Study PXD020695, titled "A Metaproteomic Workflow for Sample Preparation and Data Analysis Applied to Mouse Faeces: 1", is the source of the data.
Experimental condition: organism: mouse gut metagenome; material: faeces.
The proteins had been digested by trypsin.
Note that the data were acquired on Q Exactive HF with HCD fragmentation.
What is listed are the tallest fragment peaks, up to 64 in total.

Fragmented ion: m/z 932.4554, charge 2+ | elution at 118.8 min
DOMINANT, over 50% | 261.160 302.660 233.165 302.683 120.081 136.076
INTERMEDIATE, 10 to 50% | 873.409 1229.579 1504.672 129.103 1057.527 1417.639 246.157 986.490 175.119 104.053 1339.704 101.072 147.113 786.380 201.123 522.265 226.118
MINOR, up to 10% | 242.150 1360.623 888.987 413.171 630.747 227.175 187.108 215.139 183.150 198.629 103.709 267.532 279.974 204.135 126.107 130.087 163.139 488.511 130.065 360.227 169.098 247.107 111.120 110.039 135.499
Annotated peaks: [(175.119, "y1 +R"), (246.157, "y2 +A"), (522.265, "y4 +FE"), (786.380, "y6 +TY"), (873.409, "y7 +S"), (986.490, "y8 +L"), (1057.527, "y9 +A"), (1229.579, "y11 +GD"), (1360.623, "y12 +M"), (1417.639, "y13 +G"), (1504.672, "y14 +S"), (261.160, "b2 +FL"), (360.227, "b3 +V"), (233.165, "a2"), (169.098, "internal VS-H2O"), (187.108, "internal VS"), (201.123, "internal LS"), (104.053, "M immonium"), (120.081, "F immonium"), (136.076, "Y immonium")]
Rank 1: FLVSGMGDALSTYFEAR
How sure: high
PTMs: none
Formula: C84H126N20O26S
Calculated mass: 1862.8873 Da
Precursor error: +4.8 ppm
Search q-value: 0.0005
Observed mass: 1862.896 Da
Residues whose order the peaks leave open: F1-L2, G7-D8, T12-Y13, F14-E15